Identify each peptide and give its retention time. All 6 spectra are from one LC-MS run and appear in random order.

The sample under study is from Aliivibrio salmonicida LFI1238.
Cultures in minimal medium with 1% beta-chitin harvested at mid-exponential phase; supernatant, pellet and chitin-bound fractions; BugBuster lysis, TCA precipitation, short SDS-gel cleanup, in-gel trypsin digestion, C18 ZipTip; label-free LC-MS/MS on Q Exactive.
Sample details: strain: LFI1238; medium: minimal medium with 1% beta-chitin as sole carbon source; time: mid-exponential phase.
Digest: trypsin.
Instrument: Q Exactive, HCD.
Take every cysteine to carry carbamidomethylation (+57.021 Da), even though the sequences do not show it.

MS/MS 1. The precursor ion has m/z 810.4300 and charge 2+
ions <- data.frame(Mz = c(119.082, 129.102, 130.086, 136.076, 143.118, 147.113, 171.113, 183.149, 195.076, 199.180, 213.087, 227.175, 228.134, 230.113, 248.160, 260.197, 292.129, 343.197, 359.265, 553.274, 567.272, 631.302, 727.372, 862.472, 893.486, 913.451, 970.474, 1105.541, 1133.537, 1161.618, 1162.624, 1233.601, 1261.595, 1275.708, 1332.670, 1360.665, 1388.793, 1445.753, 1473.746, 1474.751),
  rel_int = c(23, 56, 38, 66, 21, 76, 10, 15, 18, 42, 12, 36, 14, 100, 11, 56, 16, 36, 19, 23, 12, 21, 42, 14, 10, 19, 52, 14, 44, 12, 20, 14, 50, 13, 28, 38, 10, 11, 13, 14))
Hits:
* GLGIRDDWGYQVIK 0.99
Peak labels: {"y1": 147.113, "Imm-Y": 136.076, "y1-H2O": 129.102, "y2": 260.197, "b9": 970.474, "b11": 1261.595, "b10": 1133.537, "b7": 727.372, "b12": 1360.665, "y1-NH3": 130.086, "a12": 1332.670, "y9-H2O^2": 553.274, "b11^2": 631.302, "a2": 143.118, "y3": 359.265, "b8": 913.451, "int(YQ)": 292.129, "b13 isotope": 1474.751, "b3": 228.134, "a10": 1105.541, "a11": 1233.601, "b13": 1473.746, "b10^2": 567.272, "a13": 1445.753, "b2": 171.113, "y7": 893.486}
Eluted at 35.9 min

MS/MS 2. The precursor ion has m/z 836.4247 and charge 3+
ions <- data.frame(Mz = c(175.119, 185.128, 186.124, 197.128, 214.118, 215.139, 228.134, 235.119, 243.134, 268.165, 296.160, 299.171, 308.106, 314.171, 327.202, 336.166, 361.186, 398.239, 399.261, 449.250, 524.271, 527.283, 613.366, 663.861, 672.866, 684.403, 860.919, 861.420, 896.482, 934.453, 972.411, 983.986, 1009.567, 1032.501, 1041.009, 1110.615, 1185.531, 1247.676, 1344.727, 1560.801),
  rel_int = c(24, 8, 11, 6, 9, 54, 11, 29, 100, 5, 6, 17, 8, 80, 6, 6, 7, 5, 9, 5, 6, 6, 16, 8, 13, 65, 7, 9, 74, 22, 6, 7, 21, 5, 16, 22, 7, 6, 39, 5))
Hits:
* LEAINVFCSEPHTLPDAPILDR 0.99
Peak labels: {"b2": 243.134, "b3": 314.171, "y8": 896.482, "y6": 684.403, "a2": 215.139, "y12": 1344.727, "int(PH)": 235.119, "y1": 175.119, "y10": 1110.615, "y16^2": 934.453, "y9": 1009.567, "int(AIN)": 299.171, "y5": 613.366, "y18^2": 1041.009, "y12^2": 672.866, "int(IN)": 228.134, "int(NV-CO)": 186.124, "y15^2 isotope": 861.420, "int(NV)": 214.118, "int(AI)": 185.128, "int(FC)": 308.106, "y12-H2O^2": 663.861, "y17^2": 983.986, "y15^2": 860.919, "int(NVF)": 361.186, "b5-NH3": 524.271, "y11": 1247.676, "int(PHT)": 336.166, "b3-H2O": 296.160, "int(INV)": 327.202, "int(AINV)": 398.239, "int(PHTL)": 449.250, "y14": 1560.801, "y18-NH3^2": 1032.501}
Eluted at 48.0 min

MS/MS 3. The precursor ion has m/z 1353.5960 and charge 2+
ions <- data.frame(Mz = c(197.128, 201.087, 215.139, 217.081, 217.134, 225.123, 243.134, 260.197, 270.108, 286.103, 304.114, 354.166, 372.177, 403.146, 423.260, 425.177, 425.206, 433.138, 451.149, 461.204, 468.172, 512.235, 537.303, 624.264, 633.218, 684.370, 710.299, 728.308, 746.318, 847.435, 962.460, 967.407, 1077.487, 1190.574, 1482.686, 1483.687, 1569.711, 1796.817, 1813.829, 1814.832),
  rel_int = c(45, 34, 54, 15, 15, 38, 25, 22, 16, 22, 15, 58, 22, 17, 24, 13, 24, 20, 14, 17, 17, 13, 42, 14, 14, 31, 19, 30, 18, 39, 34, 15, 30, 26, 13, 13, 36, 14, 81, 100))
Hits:
* EIEASDTM[+15.9949]PFSEYLDDYFNYLK 0.99
Peak labels: {"y14 isotope": 1814.832, "y14": 1813.829, "b3-H2O": 354.166, "a2": 215.139, "y4": 537.303, "y6": 847.435, "b2-H2O": 225.123, "y12": 1569.711, "int(EA)": 201.087, "y7": 962.460, "y5": 684.370, "b7-H2O": 728.308, "y8": 1077.487, "y9": 1190.574, "b2": 243.134, "y3": 423.260, "b4-H2O": 425.206, "y2": 260.197, "int(SDT-H2O)": 286.103, "b3": 372.177, "b7": 746.318, "int(EASD)": 403.146, "int(PFSE)": 461.204, "int(DT)": 217.081, "int(SDT)": 304.114, "int(PFSEY)": 624.264, "y14-NH3": 1796.817, "int(SDTM[+15.9949])": 451.149, "y11 isotope": 1483.687, "b5-H2O": 512.235, "y11": 1482.686}
Eluted at 67.9 min

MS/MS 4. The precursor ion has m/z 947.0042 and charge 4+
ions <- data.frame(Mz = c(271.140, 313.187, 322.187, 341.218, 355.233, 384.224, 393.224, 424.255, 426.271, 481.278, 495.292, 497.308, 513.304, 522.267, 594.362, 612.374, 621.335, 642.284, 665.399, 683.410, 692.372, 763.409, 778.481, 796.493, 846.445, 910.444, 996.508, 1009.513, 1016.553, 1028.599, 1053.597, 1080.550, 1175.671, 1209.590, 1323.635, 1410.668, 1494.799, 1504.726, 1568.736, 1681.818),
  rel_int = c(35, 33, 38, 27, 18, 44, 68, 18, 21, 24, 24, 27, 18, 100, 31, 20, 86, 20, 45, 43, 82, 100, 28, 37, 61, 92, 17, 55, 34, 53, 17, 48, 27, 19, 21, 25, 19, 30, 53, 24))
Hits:
* GIAVGTLAIGEAGAANAGILAAQIIGTSNEAVM[+15.9949]AAVEAFR 0.99
Peak labels: {"y4": 522.267, "y7": 763.409, "y8": 910.444, "y5": 621.335, "y6": 692.372, "y3": 393.224, "y8-CH4SO": 846.445, "y9": 1009.513, "y15": 1568.736, "y10": 1080.550, "b8-H2O": 665.399, "int(LAAQ)": 384.224, "b8": 683.410, "y2": 322.187, "b9": 796.493, "int(AAQ)": 271.140, "y10-CH4SO": 1016.553, "int(AQI)": 313.187, "b7-H2O": 594.362, "b9-H2O": 778.481, "b4": 341.218, "y13": 1410.668, "y16": 1681.818, "b6-H2O": 481.278, "y12": 1323.635, "int(AQII)": 426.271, "b7": 612.374, "b18": 1494.799, "y11": 1209.590, "int(QII)": 355.233, "b12": 1053.597}
Eluted at 78.5 min

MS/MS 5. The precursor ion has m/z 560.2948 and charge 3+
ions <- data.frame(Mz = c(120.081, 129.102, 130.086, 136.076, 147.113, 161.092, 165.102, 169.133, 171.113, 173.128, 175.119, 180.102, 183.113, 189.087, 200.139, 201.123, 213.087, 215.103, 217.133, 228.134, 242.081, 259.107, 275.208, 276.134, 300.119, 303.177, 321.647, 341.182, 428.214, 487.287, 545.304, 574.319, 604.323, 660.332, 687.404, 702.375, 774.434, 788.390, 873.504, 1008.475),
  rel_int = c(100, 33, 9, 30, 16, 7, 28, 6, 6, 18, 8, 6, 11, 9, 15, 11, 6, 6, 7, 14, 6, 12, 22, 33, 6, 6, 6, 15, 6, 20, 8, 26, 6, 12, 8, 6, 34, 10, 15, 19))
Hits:
* FQVDSTQVSISPDKK 0.99
Peak labels: {"Imm-F": 120.081, "y7": 774.434, "b2": 276.134, "y1-H2O": 129.102, "y5": 574.319, "y2": 275.208, "y4": 487.287, "int(SI-CO)": 173.128, "y1": 147.113, "y8": 873.504, "int(QV-CO)": 200.139, "int(PDK)": 341.182, "int(QV)": 228.134, "b2-NH3": 259.107, "int(SI)": 201.123, "int(SI-H2O)": 183.113, "y1-NH3": 130.086, "int(ST)": 189.087, "y6": 687.404, "int(ST-CO)": 161.092, "int(PD)": 213.087, "y13^2": 702.375, "int(SPD)": 300.119, "int(VD)": 215.103, "int(SPDK)": 428.214}
Eluted at 22.6 min

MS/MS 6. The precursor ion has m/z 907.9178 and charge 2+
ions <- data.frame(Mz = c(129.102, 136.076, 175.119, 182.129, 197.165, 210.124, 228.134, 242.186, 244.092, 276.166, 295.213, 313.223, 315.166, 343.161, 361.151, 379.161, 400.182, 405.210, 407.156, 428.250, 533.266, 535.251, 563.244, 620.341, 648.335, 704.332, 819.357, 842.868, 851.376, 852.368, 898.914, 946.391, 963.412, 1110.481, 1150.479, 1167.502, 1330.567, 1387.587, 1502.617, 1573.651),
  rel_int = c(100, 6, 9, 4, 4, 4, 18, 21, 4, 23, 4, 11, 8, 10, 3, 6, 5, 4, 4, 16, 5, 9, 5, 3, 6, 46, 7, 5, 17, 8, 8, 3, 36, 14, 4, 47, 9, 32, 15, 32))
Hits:
* IKADGYGFGSDGNQETR 0.99
Peak labels: {"y11": 1167.502, "y6": 704.332, "y9": 963.412, "y13": 1387.587, "y15": 1573.651, "y2": 276.166, "b2": 242.186, "y16^2": 851.376, "b4": 428.250, "y14": 1502.617, "y10": 1110.481, "b3": 313.223, "y1": 175.119, "y12": 1330.567, "int(KAD)": 315.166, "precursor-H2O^2": 898.914, "y7": 819.357, "Imm-Y": 136.076, "b6": 648.335, "y4": 533.266, "y16-NH3^2": 842.868, "int(ADG)": 244.092, "b3-H2O": 295.213, "int(ADGY)": 407.156, "y3": 405.210, "y11-NH3": 1150.479, "y9-NH3": 946.391, "a6": 620.341}
Eluted at 17.9 min